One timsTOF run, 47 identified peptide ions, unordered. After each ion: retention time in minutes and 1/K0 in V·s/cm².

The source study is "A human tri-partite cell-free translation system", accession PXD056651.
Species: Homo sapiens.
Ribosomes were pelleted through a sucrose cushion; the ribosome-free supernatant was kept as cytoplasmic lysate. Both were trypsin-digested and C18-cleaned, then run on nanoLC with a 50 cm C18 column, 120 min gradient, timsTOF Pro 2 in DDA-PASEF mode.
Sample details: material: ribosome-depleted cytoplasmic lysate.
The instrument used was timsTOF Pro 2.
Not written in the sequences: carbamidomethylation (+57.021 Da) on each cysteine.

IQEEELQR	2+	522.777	21.3	0.836
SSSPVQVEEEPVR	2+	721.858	40.0	0.944
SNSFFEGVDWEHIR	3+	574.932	80.6	0.796
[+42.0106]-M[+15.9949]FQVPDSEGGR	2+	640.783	58.7	0.913
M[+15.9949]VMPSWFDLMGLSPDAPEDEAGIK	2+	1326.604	104.8	1.363
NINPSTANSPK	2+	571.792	16.8	0.878
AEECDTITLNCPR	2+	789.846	44.5	1.013
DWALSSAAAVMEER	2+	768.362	87.2	1.025
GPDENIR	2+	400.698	11.5	0.754
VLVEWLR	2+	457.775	75.7	0.821
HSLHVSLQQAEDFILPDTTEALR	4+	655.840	89.8	0.935
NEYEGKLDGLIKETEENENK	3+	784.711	82.3	0.942
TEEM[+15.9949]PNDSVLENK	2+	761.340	31.2	0.993
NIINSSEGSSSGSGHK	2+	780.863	13.9	1.057
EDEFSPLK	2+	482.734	45.9	0.804
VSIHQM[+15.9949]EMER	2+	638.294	19.0	0.929
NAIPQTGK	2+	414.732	13.8	0.734
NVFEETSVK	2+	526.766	37.0	0.829
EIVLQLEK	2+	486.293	59.8	0.835
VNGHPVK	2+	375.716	5.3	0.711
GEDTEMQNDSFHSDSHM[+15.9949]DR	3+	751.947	18.7	0.893
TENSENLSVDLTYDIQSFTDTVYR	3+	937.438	104.7	1.026
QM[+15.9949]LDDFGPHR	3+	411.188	31.8	0.726
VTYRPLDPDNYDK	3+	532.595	44.7	0.781
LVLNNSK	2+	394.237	19.4	0.742
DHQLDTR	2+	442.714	9.2	0.774
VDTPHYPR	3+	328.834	20.6	0.684
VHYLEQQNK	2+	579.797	13.5	0.879
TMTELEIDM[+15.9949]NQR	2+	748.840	48.3	0.998
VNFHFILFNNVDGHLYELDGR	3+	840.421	97.5	0.978
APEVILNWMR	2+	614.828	87.1	0.916
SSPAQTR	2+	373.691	6.2	0.708
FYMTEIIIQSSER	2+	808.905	86.7	1.050
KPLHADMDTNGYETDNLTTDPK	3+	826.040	41.7	0.945
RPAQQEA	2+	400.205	6.8	0.723
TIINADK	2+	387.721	18.6	0.709
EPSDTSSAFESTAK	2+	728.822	28.1	0.961
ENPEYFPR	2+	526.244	39.8	0.839
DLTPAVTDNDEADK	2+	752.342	39.7	1.019
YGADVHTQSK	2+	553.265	10.0	0.818
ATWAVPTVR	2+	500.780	59.1	0.825
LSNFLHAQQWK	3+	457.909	52.9	0.810
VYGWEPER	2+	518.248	43.7	0.845
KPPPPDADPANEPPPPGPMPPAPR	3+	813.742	51.7	0.900
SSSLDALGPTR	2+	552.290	40.2	0.854
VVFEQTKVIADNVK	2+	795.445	53.5	1.082
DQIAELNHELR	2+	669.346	47.0	1.000